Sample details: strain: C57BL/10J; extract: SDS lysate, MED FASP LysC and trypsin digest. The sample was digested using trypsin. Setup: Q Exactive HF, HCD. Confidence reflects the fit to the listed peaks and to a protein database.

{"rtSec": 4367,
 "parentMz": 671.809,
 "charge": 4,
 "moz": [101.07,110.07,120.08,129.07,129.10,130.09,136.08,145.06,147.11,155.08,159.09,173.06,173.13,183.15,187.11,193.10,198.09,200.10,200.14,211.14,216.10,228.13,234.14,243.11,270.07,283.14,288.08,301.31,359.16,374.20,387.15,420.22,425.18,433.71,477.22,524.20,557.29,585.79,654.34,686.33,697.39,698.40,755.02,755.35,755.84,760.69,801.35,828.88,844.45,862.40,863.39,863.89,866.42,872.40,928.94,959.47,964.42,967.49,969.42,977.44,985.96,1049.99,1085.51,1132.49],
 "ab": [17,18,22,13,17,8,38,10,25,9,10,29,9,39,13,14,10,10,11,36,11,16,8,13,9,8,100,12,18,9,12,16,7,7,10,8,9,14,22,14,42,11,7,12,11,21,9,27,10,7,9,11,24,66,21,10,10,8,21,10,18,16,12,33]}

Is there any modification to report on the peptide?
No reportable modification.

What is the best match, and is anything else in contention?
DGDVQAGANLSFNRQFYDEHWSK
ID confidence: almost certain

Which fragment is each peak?
288.08 [b3] | 872.40 [y13²⁺] | 136.08 [Y immonium] | 173.06 [b2] | 828.88 [y12²⁺] | 147.11 [y1] | 120.08 [F immonium] | 928.94 [y14²⁺] | 985.96 [y15²⁺] | 110.07 [H immonium] | 359.16 [a4] | 101.07 [Q immonium] | 129.10 [y1-H2O] | 228.13 [int. VQ] | 420.22 [y3] | 1049.99 [y17²⁺] | 686.33 [y5] | 243.11 [int. GAN] | 129.07 [int. AG] | 755.35 [y11²⁺] | 387.15 [b4] | 1085.51 [y18²⁺] | 863.89 [y13-NH3²⁺] | 200.14 [int. VQ-CO] | 145.06 [a2] | 977.44 [y15-NH3²⁺] | 964.42 [y7] | 200.10 [int. QA] | 159.09 [W immonium] | 270.07 [b3-H2O] | 557.29 [y4] | 863.39 [y13-H2O²⁺] | 801.35 [y6] | 234.14 [y2] | 130.09 [y1-NH3]

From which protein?
Cytoplasmic dynein 1 intermediate chain 1 (Dync1i1, O88485), residues 247 to 269.

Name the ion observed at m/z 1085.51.
Ion: y18²⁺. m/z: 1085.51. Corresponds to the last 18 residues (AGANLSFNRQFYDEHWSK), charge 2+.